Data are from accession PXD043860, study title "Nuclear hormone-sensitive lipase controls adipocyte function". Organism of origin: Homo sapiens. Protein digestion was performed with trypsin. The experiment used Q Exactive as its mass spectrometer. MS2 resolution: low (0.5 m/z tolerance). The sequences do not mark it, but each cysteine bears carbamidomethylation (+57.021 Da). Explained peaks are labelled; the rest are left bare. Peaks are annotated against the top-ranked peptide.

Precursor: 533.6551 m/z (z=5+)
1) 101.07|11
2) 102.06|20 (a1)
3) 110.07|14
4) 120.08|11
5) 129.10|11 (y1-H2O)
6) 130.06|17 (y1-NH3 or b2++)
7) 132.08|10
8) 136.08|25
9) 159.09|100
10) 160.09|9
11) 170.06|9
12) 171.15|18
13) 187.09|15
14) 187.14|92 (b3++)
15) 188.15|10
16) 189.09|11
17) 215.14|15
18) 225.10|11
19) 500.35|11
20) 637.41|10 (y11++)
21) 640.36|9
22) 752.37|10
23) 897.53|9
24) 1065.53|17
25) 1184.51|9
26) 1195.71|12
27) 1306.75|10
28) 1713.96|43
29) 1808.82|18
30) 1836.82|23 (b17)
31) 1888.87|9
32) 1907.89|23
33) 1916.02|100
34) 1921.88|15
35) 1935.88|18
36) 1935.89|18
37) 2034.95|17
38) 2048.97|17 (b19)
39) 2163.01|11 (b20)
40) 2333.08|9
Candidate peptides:
  EKDGETSGSQEDQLCTALVNQLNK (fairly confident, 90%)
Mass error: +1.7 ppm; Intensity explained: 24%; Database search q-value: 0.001; From protein: E3 ubiquitin-protein ligase UBR4 (UBR4, Q5T4S7); Location: 3378-3401; Stretches of unproven order: E1-D3, G4-Q13, L14-A17, L18-V19, Q21-K24